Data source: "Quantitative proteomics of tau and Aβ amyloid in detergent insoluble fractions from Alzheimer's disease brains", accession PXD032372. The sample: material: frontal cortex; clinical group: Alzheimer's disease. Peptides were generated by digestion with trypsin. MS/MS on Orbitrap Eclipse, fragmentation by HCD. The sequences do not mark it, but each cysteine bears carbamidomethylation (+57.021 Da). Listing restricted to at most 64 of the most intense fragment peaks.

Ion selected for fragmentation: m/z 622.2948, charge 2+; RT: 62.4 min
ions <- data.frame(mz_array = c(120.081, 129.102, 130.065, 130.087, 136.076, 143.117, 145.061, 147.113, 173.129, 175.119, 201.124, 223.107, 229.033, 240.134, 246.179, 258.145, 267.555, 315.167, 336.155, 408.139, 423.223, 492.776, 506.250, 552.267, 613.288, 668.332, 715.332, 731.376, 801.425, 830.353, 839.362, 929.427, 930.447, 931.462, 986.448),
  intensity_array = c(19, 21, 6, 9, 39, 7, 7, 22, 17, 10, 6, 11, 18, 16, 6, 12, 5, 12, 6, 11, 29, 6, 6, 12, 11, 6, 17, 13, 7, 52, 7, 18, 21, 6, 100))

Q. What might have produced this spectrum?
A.
#1 GSLGVDYEFEK, probability 99%

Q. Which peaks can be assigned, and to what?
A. 120.081 -> imm F | 129.102 -> y(1)-H2O | 130.087 -> y(1)-NH3 | 136.076 -> imm Y | 145.061 -> b(2) | 147.113 -> y(1) | 173.129 -> int. SL-CO | 201.124 -> int. SL | 240.134 -> b(3)-H2O | 258.145 -> b(3) | 315.167 -> b(4) | 408.139 -> int. DYE | 423.223 -> y(3) | 552.267 -> y(4) | 613.288 -> precursor-H2O++ | 715.332 -> y(5) | 830.353 -> y(6) | 929.427 -> y(7) | 986.448 -> y(8)

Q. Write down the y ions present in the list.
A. y1, y3, y4, y5, y6, y7 and y8.

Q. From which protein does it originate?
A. Heat shock 70 kDa protein 12A (HSPA12A, O43301), residues 347 to 357.